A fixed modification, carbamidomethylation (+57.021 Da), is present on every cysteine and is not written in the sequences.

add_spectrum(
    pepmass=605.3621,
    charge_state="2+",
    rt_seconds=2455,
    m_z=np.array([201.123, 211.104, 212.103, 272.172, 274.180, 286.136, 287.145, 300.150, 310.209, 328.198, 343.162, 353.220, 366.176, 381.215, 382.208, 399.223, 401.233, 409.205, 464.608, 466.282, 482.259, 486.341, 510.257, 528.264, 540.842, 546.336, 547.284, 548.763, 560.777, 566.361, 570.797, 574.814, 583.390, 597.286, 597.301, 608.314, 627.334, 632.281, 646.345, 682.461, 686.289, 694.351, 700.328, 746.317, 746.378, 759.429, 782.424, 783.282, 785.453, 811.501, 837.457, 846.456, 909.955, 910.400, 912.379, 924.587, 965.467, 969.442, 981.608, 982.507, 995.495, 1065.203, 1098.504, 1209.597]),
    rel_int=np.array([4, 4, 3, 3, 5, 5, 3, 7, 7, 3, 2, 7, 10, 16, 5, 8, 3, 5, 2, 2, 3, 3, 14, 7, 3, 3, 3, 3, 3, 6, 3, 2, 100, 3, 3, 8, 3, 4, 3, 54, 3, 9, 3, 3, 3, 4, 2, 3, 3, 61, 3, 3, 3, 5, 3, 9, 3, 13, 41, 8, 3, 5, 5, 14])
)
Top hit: EVGLQ[Deamidated]VPLVVR (99%)
PTMs: deamidation on Q5
Error: -2.7 ppm
Matched intensity: 62%
Source protein: Succinate--CoA ligase [ADP-forming] subunit beta (sucC, B8GYZ1)
Location: 348-358
Neutral mass: 1208.710 Da
Residues the ladder does not order: L8-R11
Fragment matches: 486.341 -> y4, 583.390 -> y5, 682.461 -> y6, 811.501 -> y7, 924.587 -> y8, 981.608 -> y9, 540.842 -> y10++, 286.136 -> b3, 399.223 -> b4, 528.264 -> b5, 627.334 -> b6, 566.361 -> y5-NH3, 211.104 -> b2-H2O, 381.215 -> b4-H2O, 510.257 -> b5-H2O, 201.123 -> a2

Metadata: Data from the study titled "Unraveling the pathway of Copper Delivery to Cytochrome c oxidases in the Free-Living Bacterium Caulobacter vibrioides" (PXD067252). Sample source (organism): Caulobacter vibrioides NA1000. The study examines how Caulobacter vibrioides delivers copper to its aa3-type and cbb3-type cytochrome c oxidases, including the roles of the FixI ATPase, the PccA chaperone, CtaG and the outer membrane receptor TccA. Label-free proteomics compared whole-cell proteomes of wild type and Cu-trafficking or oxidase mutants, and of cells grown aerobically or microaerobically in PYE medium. Conditions of this sample: strain: NA1000; material: whole cells. enzyme=trypsin. Instrument for these spectra: timsTOF Pro.